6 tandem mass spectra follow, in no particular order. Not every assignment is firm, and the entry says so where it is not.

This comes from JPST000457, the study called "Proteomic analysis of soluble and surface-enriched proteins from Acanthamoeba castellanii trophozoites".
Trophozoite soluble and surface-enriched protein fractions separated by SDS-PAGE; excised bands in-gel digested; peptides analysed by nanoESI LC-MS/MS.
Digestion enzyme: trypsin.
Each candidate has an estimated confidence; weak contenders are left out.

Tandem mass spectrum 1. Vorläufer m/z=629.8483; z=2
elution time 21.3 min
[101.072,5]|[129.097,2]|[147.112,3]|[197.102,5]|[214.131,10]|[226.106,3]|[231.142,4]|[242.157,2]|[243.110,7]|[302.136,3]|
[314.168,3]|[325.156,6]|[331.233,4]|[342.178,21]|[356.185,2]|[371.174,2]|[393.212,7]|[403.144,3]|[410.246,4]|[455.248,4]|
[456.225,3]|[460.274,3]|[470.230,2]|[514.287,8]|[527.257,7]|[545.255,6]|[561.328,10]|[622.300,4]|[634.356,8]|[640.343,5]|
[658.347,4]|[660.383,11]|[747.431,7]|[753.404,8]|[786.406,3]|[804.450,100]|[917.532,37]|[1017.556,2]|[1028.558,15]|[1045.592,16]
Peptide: VNQIGSVTEAIK
ID confidence: almost certain, 99%
Close rivals: none
PTMs: none; Theoretical neutral mass: 1257.6929 Da; Error: -8.6 ppm; Bonds covered: 9 of 11; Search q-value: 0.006; Observed mass: 1257.682 Da
Annotated peaks:
- 147.112: y1
- 331.233: y3
- 460.274: y4
- 561.328: y5
- 660.383: y6
- 747.431: y7
- 804.450: y8
- 917.532: y9
- 1045.592: y10
- 342.178: b3
- 1028.558: y10-NH3
- 514.287: y10-H2O 2+
- 325.156: b3-NH3
- 243.110: internal-NQ
- 302.136: internal-TEA
- 314.168: internal-EAI
- 101.072: Imm-Q

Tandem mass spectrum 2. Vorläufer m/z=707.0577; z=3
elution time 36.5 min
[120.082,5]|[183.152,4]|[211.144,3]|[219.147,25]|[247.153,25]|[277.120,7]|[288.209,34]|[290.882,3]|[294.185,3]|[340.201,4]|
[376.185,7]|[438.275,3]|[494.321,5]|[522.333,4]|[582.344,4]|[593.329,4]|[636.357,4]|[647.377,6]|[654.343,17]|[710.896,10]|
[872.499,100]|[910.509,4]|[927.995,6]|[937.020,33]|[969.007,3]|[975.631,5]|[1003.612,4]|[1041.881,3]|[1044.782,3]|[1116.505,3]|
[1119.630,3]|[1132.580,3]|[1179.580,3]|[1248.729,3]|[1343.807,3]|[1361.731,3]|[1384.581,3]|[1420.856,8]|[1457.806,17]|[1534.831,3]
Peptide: VFEPILLLGTDKFSGVDIR
ID confidence: highly likely, 90%
Close rivals: none
PTMs: none; Theoretical neutral mass: 2118.1725 Da; Error: -10.0 ppm; Bonds covered: 5 of 18; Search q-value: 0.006; Observed mass: 2118.151 Da
Annotated peaks:
- 288.209: y2
- 654.343: y12 2+
- 710.896: y13 2+
- 872.499: y16 2+
- 937.020: y17 2+
- 247.153: b2
- 376.185: b3
- 927.995: y17-H2O 2+
- 219.147: a2
- 183.152: internal-PI-CO
- 211.144: internal-PI
- 277.120: internal-FE
- 120.082: Imm-F

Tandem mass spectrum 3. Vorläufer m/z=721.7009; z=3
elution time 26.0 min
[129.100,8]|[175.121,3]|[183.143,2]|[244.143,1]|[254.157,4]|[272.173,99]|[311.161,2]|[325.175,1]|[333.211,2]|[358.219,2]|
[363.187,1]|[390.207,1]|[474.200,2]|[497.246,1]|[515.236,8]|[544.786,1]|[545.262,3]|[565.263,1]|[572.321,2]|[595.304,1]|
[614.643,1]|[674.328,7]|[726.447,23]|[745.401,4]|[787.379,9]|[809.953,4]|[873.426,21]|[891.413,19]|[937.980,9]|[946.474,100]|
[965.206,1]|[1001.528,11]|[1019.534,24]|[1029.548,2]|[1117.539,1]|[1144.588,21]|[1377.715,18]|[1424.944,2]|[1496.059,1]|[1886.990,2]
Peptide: KAEADGFTAKPLFLESADPR
ID confidence: highly likely, 90%
Close rivals: none
PTMs: none; Theoretical neutral mass: 2162.1008 Da; Error: -9.2 ppm; Bonds covered: 8 of 19; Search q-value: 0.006; Observed mass: 2162.081 Da
Annotated peaks:
- 175.121: y1
- 272.173: y2
- 545.262: y5
- 674.328: y6
- 787.379: y7
- 1144.588: y10
- 515.236: b5
- 891.413: b9
- 1019.534: b10
- 745.401: b14 2+
- 809.953: b15 2+
- 946.474: b18 2+
- 254.157: y2-H2O
- 1029.548: y9-H2O
- 311.161: b3-H2O
- 497.246: b5-H2O
- 873.426: b9-H2O
- 1001.528: b10-H2O
- 937.980: b18-NH3 2+

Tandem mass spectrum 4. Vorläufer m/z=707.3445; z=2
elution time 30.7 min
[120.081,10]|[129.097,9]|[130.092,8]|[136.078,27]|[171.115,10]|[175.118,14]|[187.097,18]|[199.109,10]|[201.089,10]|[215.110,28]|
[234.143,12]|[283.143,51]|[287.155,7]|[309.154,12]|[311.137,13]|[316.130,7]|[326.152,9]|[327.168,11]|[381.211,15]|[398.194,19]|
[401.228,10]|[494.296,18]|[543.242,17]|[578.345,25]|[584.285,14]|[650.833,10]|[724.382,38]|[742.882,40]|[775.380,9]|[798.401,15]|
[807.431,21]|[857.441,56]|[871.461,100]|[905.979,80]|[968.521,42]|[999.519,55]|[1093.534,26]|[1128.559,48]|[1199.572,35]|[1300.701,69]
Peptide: VDAEQFETLFSK
ID confidence: almost certain, 99%
Close rivals: none
PTMs: none; Theoretical neutral mass: 1412.6824 Da; Error: -5.6 ppm; Bonds covered: 8 of 11; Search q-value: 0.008; Observed mass: 1412.674 Da
Annotated peaks:
- 234.143: y2
- 381.211: y3
- 494.296: y4
- 724.382: y6
- 871.461: y7
- 999.519: y8
- 1128.559: y9
- 1199.572: y10
- 215.110: b2
- 543.242: b5
- 120.081: Imm-F

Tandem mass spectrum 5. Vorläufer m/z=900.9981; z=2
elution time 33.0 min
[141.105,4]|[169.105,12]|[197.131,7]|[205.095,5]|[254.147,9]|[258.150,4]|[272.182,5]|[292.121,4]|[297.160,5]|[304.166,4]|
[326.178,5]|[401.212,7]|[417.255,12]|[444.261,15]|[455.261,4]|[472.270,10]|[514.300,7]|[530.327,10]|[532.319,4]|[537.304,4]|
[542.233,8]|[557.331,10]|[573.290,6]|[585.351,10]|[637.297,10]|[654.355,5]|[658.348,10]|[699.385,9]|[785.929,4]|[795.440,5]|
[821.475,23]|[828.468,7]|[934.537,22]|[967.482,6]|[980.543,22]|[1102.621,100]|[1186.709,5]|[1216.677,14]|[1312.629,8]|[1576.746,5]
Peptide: no confident match
Observed mass: 1799.982 Da

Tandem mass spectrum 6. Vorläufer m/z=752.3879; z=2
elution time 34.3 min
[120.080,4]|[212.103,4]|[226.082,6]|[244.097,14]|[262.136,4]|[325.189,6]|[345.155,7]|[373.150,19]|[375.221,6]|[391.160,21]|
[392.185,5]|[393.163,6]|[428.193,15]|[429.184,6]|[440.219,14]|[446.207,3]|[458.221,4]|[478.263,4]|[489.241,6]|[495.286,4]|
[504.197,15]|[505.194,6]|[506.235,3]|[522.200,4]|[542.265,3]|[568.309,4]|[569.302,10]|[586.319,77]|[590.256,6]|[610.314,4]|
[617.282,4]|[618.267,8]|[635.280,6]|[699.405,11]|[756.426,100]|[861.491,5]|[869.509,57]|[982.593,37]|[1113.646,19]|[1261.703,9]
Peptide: ENFMLIGLPNLDK
ID confidence: almost certain, 99%
Close rivals: none
PTMs: none; Theoretical neutral mass: 1502.7803 Da; Error: -12.7 ppm; Bonds covered: 9 of 12; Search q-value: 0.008; Observed mass: 1502.761 Da
Annotated peaks:
- 262.136: y2
- 375.221: y3
- 586.319: y5
- 699.405: y6
- 756.426: y7
- 869.509: y8
- 982.593: y9
- 1113.646: y10
- 244.097: b2
- 391.160: b3
- 522.200: b4
- 635.280: b5
- 568.309: y5-H2O
- 569.302: y5-NH3
- 226.082: b2-H2O
- 373.150: b3-H2O
- 504.197: b4-H2O
- 617.282: b5-H2O
- 618.267: b5-NH3
- 212.103: internal-PN
- 325.189: internal-LPN
- 393.163: internal-NFM
- 440.219: internal-PNLD
- 120.080: Imm-F
- 505.194: b4-H2O isotope